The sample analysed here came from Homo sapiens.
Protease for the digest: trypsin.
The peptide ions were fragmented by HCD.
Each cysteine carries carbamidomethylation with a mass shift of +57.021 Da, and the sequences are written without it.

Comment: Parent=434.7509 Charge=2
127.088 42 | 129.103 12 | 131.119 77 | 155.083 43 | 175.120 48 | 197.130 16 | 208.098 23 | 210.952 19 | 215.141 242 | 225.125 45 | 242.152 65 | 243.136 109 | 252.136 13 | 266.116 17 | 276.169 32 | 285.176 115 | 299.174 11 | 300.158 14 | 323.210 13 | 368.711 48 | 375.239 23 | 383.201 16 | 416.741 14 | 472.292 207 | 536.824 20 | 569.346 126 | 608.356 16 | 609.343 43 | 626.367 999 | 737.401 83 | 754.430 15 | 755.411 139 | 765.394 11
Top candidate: LQ[+0.9840]GPPVTR [very high]
Elemental formula: C38H65N11O12
Error: +6.7 ppm
Source protein: Doublecortin domain-containing protein 2B (DCDC2B, A2VCK2)
Protein's organism: Homo sapiens
Observed mass: 867.487 Da
Residues the ladder does not order: none
Fragment matches: 175.120 y1; 276.169 y2; 375.239 y3; 472.292 y4; 569.346 y5; 285.176 y5++; 626.367 y6; 755.411 y7; 243.136 b2; 300.158 b3; 608.356 y6-H2O; 609.343 y6-NH3; 737.401 y7-H2O; 225.125 b2-H2O; 215.141 a2; 127.088 int(GP-CO); 155.083 int(GP); 197.130 int(PV); 252.136 int(GPP)